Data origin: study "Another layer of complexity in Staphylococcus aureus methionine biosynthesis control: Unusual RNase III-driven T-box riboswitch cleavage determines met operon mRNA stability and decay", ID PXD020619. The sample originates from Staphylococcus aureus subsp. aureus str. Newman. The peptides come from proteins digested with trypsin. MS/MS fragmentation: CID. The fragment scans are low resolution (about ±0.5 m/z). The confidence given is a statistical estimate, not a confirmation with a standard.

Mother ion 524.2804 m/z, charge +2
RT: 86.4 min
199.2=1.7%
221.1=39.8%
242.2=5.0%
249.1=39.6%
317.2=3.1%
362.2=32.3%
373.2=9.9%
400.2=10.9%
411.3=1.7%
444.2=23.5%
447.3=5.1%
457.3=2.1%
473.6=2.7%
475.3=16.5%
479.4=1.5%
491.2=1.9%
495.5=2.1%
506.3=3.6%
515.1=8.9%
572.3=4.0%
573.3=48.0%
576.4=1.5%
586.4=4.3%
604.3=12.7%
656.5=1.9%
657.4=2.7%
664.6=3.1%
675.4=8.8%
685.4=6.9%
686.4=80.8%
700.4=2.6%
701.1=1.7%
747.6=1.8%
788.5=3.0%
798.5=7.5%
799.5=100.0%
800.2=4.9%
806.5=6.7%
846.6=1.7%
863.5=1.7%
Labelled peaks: 221.1 (a2) | 242.2 (y2) | 249.1 (b2) | 362.2 (b3) | 373.2 (y3) | 400.2 (y7^2) | 444.2 (y4) | 447.3 (a4) | 457.3 (b4-18) | 475.3 (b4) | 515.1 (parent-18^2) | 573.3 (y5) | 586.4 (b5-18) | 604.3 (b5) | 657.4 (b6-18) | 675.4 (b6) | 686.4 (y6) | 788.5 (b7-18) | 799.5 (y7) | 806.5 (b7) | 863.5 (b8)
Best candidate: TFIIEAMGR(+10) (prob. 99%)
PTMs: a heavy SILAC label on R9
Monoisotopic mass: 1046.5458 Da
Share of listed intensity explained: 89%
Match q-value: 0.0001
Observed mass: 1046.546 Da